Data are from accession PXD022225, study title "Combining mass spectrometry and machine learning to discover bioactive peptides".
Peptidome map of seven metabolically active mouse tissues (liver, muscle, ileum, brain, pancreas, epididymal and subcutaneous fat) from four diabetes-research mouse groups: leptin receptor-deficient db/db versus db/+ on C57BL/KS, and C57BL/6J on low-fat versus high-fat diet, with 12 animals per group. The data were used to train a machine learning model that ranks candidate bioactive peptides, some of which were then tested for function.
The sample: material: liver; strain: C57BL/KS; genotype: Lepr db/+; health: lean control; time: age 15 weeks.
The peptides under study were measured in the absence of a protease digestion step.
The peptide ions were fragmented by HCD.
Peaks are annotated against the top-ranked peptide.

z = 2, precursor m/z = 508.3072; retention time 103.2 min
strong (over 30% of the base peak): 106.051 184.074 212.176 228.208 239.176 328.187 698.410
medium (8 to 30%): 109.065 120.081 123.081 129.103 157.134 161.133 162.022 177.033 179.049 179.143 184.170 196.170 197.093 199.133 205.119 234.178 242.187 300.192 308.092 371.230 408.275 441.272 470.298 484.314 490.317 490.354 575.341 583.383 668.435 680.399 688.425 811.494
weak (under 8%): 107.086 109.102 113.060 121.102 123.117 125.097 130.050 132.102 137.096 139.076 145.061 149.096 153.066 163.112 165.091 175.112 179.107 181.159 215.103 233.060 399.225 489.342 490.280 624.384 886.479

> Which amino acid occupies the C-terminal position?
Serine, i.e. S.

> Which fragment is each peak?
- 106.051: y1
- 197.093: b2-H2O
- 205.119: y2
- 215.103: b2
- 300.192: a3
- 328.187: b3
- 371.230: int(IKE)
- 441.272: b4
- 470.298: int(KEIV)
- 484.314: int(IIKE)
- 575.341: y5
- 680.399: b6-H2O
- 688.425: y6
- 698.410: b6
- 811.494: b7

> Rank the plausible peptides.
#1 [Acetyl]-TAIIKEIVS	near certain, 99%

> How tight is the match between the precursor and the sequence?
Error +3.7 ppm vs. calculated m/z 508.3053.